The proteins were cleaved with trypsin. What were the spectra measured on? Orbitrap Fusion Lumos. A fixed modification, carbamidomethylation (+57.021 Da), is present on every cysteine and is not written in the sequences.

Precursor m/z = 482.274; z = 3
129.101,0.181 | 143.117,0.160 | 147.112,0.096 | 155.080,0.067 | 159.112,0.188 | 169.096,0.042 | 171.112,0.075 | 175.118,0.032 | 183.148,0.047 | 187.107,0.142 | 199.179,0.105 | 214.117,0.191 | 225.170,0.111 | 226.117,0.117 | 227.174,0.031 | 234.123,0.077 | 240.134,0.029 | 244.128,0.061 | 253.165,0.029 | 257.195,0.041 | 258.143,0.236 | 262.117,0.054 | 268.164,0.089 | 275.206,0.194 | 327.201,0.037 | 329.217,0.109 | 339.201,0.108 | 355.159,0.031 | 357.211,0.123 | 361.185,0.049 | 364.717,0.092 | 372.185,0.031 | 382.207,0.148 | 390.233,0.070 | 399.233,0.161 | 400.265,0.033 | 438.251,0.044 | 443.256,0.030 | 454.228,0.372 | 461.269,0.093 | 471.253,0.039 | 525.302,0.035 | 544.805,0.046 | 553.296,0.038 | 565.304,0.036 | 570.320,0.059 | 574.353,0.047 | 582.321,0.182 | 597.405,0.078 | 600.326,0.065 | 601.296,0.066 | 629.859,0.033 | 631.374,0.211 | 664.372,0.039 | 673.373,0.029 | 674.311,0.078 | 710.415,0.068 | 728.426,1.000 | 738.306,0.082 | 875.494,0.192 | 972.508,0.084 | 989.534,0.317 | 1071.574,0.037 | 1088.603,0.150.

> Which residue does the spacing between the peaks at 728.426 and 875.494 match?
The spacing of 147.068 matches phenylalanine (F), whose residue mass is 147.068.

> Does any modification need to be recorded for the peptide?
No, there is none to report.

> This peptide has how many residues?
It has 14 residues.

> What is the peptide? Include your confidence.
{"VSGIVNFPGLADKK": "very strong"}

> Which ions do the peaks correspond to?
y1-18 at 129.10, int(GI-28) at 143.12, y1 at 147.11, int(PG) at 155.08, a2 at 159.11, b2-18 at 169.10, int(GI) at 171.11, b2 at 187.11, int(VN) at 214.12, b3-18 at 226.12, int(NF-28) at 234.12, int(SGI-18) at 240.13, b3 at 244.13, y2-18 at 257.20, int(SGI) at 258.14, int(NF) at 262.12, int(PGL) at 268.16, y2 at 275.21, int(IVN) at 327.20, a4 at 329.22, b4-18 at 339.20, b4 at 357.21, int(VNF) at 361.19, y7(2+) at 364.72, y3 at 390.23, y8(2+) at 438.25, y4-18 at 443.26, int(PGLAD) at 454.23, y4 at 461.27, y10(2+) at 544.81, b6-17 at 553.30, b6 at 570.32, y5 at 574.35, int(PGLADK) at 582.32, y12(2+) at 629.86, y6 at 631.37, y13-18(2+) at 664.37, y13(2+) at 673.37, y7-18 at 710.42, y7 at 728.43, y8 at 875.49, y9-17 at 972.51, y9 at 989.53, y10-17 at 1071.57, y10 at 1088.60

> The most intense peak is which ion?
The peak at m/z 728.426 comes from y7, that is, the last 7 residues (PGLADKK), charge 1+.